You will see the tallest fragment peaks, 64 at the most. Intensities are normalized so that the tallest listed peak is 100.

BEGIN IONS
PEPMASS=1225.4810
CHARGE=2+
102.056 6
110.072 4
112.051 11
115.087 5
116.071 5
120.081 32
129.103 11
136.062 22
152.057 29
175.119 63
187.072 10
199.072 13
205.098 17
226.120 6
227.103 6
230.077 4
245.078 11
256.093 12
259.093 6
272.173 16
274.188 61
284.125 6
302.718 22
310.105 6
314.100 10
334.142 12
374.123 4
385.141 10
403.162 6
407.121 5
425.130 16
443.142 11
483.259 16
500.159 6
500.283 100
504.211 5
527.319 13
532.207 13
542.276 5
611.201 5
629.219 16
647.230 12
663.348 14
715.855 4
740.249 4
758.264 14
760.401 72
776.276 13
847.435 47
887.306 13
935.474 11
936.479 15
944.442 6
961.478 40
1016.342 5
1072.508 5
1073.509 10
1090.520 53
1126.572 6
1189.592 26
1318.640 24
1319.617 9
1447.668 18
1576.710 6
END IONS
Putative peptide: FGES(ph)EDEEEEVENSPYPEVR [99%]
Chemical formula: C100H145N24O46P; Protein match: Small oligopeptide transporter (NCU10763, A7UVS7); Residues: 113-132; Measured neutral mass: 2448.947 Da; Order not shown by the fragments: F1-G2, S4-E7, P17-E18
Labelled peaks:
- imm. E, 102.056
- imm. F, 120.081
- y1, 175.119
- int. GE, 187.072
- b2, 205.098
- int. PE, 227.103
- int. ED, 245.078
- int. EE, 259.093
- y2, 274.188
- b3, 334.142
- int. EDE, 374.123
- b4-H3PO4, 403.162
- y4-NH3, 483.259
- y4, 500.283
- b5-H3PO4, 532.207
- b6-H3PO4, 647.230
- y5, 663.348
- y6, 760.401
- b7-H3PO4, 776.276
- y7, 847.435
- y8-NH3, 944.442
- y8, 961.478
- y9-H2O, 1072.508
- y9, 1090.520
- y10, 1189.592
- y11, 1318.640
- y12, 1447.668
- y13, 1576.710

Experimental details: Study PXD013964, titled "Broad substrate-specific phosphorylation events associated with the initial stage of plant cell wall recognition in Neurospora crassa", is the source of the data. Sample organism: Neurospora crassa. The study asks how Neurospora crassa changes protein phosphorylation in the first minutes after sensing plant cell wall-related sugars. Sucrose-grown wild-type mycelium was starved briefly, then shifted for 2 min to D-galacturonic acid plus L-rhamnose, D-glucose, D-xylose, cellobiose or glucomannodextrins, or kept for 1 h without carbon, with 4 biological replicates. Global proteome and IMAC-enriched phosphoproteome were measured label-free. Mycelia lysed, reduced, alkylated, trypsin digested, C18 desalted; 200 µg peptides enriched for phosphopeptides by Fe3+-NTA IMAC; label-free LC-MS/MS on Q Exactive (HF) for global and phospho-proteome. Sample conditions: strain: FGSC 2489; genotype: wild type; medium: Vogel's salts, pre-grown on 2% sucrose; treatment: glucomannodextrins; dose: 2 mM; time: 2 minute; extract: IMAC phosphopeptide enrichment. The proteins had been digested by trypsin.